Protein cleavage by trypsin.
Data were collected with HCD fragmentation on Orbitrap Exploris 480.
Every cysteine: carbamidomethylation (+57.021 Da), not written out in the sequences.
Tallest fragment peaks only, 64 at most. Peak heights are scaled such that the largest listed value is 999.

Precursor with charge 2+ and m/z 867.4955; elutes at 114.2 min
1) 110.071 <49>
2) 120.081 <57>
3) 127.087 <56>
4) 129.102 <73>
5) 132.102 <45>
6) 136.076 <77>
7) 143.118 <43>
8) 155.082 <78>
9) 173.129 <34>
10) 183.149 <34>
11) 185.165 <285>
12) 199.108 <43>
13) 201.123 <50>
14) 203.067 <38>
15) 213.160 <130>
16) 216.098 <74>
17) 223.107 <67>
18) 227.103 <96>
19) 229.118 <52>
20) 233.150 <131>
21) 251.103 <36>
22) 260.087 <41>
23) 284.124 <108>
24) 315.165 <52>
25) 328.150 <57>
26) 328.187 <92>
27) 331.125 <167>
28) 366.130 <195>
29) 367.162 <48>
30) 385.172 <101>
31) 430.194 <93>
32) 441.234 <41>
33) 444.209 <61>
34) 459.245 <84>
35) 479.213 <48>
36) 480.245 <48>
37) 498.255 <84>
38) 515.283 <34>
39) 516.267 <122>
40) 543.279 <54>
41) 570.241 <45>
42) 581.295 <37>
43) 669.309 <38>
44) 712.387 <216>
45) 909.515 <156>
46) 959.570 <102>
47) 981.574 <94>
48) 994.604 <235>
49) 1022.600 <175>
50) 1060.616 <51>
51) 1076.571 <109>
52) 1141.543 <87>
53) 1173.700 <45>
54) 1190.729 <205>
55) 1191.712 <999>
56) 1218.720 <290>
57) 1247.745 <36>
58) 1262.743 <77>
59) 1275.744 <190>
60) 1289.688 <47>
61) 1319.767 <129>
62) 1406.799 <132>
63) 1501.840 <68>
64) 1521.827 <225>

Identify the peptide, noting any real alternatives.
1) VLDSGAPIRIPVGPETL - 99%

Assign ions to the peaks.
132.102 (y1), 233.150 (y2), 459.245 (y4), 516.267 (y5), 712.387 (y7), 981.574 (y9), 1191.712 (y11), 1262.743 (y12), 1319.767 (y13), 1406.799 (y14), 1521.827 (y15), 213.160 (b2), 328.187 (b3), 543.279 (b6), 909.515 (b9), 1022.600 (b10), 1218.720 (b12), 1275.744 (b13), 1501.840 (b15), 441.234 (y4-H2O), 498.255 (y5-H2O), 1173.700 (y11-H2O), 185.165 (a2), 515.283 (a6), 994.604 (a10), 1190.729 (a12), 1247.745 (a13), 127.087 (int(GP-CO)), 155.082 (int(GP)), 199.108 (int(PE-CO)), 201.123 (int(LD-CO)), 203.067 (int(DS)), 216.098 (int(SGA)), 227.103 (int(PE)), 229.118 (int(LD)), 260.087 (int(DSG)), 284.124 (int(GPE)), 328.150 (int(PET)), 331.125 (int(DSGA)), 385.172 (int(GPET)), 480.245 (int(PVGPE)), 581.295 (int(PVGPET))

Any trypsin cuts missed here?
The peptide has 1, after R9.

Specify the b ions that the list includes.
b2, b3, b6, b9, b10, b12, b13 and b15.

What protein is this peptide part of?
ATP synthase F(1) complex catalytic subunit beta, mitochondrial (ATP5F1B, P00829), residues 125 to 141.

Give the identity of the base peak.
m/z: 1191.712 | Ion: y11 | Description: the last 11 residues (PIRIPVGPETL), charge 1+